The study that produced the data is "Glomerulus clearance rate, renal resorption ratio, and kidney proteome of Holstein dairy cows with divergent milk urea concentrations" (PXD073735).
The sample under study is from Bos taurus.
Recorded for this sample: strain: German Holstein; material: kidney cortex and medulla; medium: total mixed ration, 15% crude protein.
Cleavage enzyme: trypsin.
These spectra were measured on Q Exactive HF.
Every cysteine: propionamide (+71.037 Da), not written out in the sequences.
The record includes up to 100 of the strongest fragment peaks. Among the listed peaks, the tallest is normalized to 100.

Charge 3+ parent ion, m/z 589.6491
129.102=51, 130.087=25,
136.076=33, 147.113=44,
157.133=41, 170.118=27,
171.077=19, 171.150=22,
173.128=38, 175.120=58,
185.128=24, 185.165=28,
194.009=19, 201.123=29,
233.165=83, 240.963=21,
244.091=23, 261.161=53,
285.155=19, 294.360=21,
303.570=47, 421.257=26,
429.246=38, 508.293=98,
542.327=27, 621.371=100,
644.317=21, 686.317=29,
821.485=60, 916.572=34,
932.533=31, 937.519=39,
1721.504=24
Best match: ALM(ox)DGLSLESLLSFVR
Certainty: 90%
Other candidates: none in contention
Chemical formula: C78H131N19O25S; Calculated mass: 1765.9284 Da; Matched intensity: 37%; Backbone bonds with an ion: 6 of 15; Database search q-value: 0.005; Protein's organism: Bos taurus; Order taken from the database: A1-L2, M3-E9, S10-L11, F14-V15
Peaks accounted for:
mz,ion
621.37,y5+
508.29,y4+
821.49,y7+
175.12,y1+
157.13,a2+
932.53,y8-H2O+
686.32,b7-H2O+
421.26,y3+
185.13,b2+